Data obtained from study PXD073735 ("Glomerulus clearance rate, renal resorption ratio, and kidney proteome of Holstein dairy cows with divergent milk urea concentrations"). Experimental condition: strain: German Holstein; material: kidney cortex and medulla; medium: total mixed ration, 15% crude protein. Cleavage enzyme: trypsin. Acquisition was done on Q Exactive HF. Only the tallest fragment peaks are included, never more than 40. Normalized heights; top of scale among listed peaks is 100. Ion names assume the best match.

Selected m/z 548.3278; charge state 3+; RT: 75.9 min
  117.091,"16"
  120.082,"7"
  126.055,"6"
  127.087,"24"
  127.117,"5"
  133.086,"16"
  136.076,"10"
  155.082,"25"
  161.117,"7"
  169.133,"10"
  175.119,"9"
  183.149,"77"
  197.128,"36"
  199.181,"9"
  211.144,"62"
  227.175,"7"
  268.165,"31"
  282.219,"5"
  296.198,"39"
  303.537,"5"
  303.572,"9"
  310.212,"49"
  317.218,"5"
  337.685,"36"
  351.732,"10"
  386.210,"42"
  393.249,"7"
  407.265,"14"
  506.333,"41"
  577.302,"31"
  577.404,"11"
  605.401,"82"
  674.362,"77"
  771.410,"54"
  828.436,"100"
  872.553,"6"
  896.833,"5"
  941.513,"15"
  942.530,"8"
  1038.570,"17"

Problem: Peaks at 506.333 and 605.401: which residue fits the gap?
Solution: The step is 99.068; valine (V) has residue mass 99.068 and matches it.

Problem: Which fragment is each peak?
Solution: 175.119 y1, 577.302 y5, 674.362 y6, 337.685 y6^2+, 771.410 y7, 386.210 y7^2+, 828.436 y8, 941.513 y9, 1038.570 y10, 211.144 b2, 310.212 b3, 407.265 b4, 506.333 b5, 605.401 b6, 872.553 b9, 183.149 a2, 282.219 a3, 577.404 a6, 127.087 int(GP-CO), 155.082 int(GP), 169.133 int(VP-CO), 197.128 int(VP), 268.165 int(PIG), 296.198 int(VPV), 393.249 int(PVVP), 120.082 imm. F

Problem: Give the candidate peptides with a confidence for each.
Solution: PIVPVVPIGPPPTGFR [near certain]

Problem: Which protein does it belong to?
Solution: Pyruvate carboxylase, mitochondrial (PC, Q29RK2), residues 527 to 542.